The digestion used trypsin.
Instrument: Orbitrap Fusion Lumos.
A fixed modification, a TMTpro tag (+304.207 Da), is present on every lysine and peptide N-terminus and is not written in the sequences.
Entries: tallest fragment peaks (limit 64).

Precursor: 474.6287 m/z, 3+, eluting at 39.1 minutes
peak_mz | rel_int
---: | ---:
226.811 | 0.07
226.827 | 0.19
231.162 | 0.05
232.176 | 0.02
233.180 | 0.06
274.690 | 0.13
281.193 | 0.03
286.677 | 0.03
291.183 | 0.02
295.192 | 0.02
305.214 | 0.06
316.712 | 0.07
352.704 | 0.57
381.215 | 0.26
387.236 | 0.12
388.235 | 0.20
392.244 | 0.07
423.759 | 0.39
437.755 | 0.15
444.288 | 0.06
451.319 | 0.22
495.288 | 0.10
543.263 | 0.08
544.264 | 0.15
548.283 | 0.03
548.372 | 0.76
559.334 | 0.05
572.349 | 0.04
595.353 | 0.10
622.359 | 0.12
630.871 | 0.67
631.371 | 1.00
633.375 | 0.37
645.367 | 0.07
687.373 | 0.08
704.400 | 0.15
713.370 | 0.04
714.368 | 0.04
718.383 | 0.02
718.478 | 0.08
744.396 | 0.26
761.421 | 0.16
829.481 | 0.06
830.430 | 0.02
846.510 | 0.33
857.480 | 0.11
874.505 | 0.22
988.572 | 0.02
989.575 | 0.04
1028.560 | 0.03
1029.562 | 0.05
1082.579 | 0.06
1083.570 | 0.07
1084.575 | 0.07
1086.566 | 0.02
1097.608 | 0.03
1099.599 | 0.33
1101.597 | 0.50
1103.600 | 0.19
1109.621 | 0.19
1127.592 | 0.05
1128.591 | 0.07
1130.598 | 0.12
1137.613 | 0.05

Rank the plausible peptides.
RQDGIPK
Probability: 99%

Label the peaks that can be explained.
* 451.319 = y1 +K
* 548.372 = y2 +P
* 274.690 = y2++
* 718.478 = y4 +GI
* 231.162 = b1++ +R
* 295.192 = b2++ +Q
* 704.400 = b3 +D
* 352.704 = b3++
* 761.421 = b4 +G
* 381.215 = b4++
* 874.505 = b5 +I
* 437.755 = b5++
* 572.349 = b2-NH3
* 286.677 = b2-NH3++
* 687.373 = b3-NH3
* 744.396 = b4-NH3
* 857.480 = b5-NH3
* 846.510 = a5
* 305.214 = intact tag

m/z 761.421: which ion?
The signal at m/z 761.421 corresponds to b4, namely the first 4 residues (RQDG), charge 1+.

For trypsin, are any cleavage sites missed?
1, on the C-terminal side of R1.